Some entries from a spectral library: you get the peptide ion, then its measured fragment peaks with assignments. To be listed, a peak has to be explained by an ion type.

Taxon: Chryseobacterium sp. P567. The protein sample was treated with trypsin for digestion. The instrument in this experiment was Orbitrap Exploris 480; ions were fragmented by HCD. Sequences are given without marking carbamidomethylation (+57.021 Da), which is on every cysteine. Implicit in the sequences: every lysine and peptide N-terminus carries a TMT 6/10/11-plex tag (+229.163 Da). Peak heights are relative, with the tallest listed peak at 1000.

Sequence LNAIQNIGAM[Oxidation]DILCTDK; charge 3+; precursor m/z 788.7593
230.170=527 [intact tag];
343.254=102 [b1];
376.276=1000 [y1];
491.302=100 [y2];
528.335=161 [b3];
592.351=156 [y3];
641.419=194 [b4];
752.381=214 [y4];
769.478=134 [b5];
848.446=298 [y5-NH3];
865.465=195 [y5];
883.519=189 [b6];
961.529=189 [y6-NH3];
996.603=112 [b7]
Est. probability: 99%

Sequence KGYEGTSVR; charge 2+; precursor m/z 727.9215
175.119=508 [y1];
230.170=291 [intact tag];
274.187=63 [y2];
468.780=71 [b4++];
519.288=358 [y5];
547.815=83 [b6++];
559.433=58 [a1];
582.326=74 [b7-H2O++];
587.427=135 [b1];
591.333=261 [b7++];
631.861=56 [b8-H2O++];
640.866=177 [b8++];
718.917=358 [prec-H2O++];
719.410=1000 [prec-NH3++];
807.513=50 [b3];
868.414=211 [y8];
908.562=59 [a4];
936.555=241 [b4];
1181.652=139 [b7]
Est. probability: 99%

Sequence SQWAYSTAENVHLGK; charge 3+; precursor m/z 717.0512
110.071=805 [immonium H];
136.075=240 [immonium Y];
201.087=51 [int. AE];
223.155=93 [int. HL-CO];
230.170=217 [intact tag];
237.134=44 [int. VH];
251.150=97 [int. HL];
317.201=53 [b1];
342.223=314 [y4++];
376.275=112 [y1];
433.296=1000 [y2];
445.260=116 [b2];
546.380=830 [y3];
603.342=40 [a3];
631.339=169 [b3];
683.438=510 [y4];
702.376=469 [b4];
711.380=44 [prec-NH3+++];
711.711=63 [prec-NH3+++ 13C];
782.507=66 [y5];
802.387=49 [b12++];
865.438=303 [b5];
896.551=55 [y6];
934.458=59 [b6-H2O];
952.470=143 [b6];
1035.506=74 [b7-H2O];
1053.517=111 [b7];
1124.555=98 [b8];
1253.597=137 [b9];
1367.639=198 [b10];
1466.708=133 [b11]
Est. probability: 99%

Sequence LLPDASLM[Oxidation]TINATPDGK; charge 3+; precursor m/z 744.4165
230.170=651 [intact tag];
376.276=524 [y1];
433.298=577 [y2];
456.339=269 [b2];
548.325=165 [y3];
645.378=1000 [y4];
668.419=232 [b4];
739.455=200 [b5];
808.477=245 [b6-H2O];
826.487=469 [b6];
931.504=289 [y7];
939.571=412 [b7]
Est. probability: 99%

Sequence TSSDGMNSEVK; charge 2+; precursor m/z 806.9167
230.170=868 [intact tag];
303.223=139 [a1];
331.218=294 [b1];
376.276=677 [y1];
418.250=151 [b2];
475.344=427 [y2];
505.281=94 [b3];
604.385=93 [y3];
620.309=1000 [b4];
677.331=145 [b5];
691.419=182 [y4];
797.909=473 [prec-H2O++];
922.414=188 [b7];
936.501=64 [y6];
993.523=772 [y7];
1009.446=106 [b8];
1108.549=120 [y8];
1110.494=93 [a9];
1120.475=51 [b9-H2O];
1138.487=417 [b9];
1195.579=138 [y9];
1237.558=253 [b10];
1282.612=271 [y10]
Est. probability: 99%

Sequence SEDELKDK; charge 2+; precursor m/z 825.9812
230.170=885 [intact tag];
317.201=95 [b1];
376.276=1000 [y1];
446.244=125 [b2];
481.325=101 [y4++];
491.302=168 [y2];
545.847=420 [y5++];
561.271=523 [b3];
603.360=122 [y6++];
638.345=509 [b7++];
690.312=215 [b4];
803.396=117 [b5];
816.973=514 [prec-H2O++];
848.559=114 [y3];
961.643=150 [y4];
1090.684=318 [y5];
1160.654=122 [b6];
1205.714=121 [y6];
1275.682=762 [b7];
1334.758=105 [y7]
Est. probability: 99%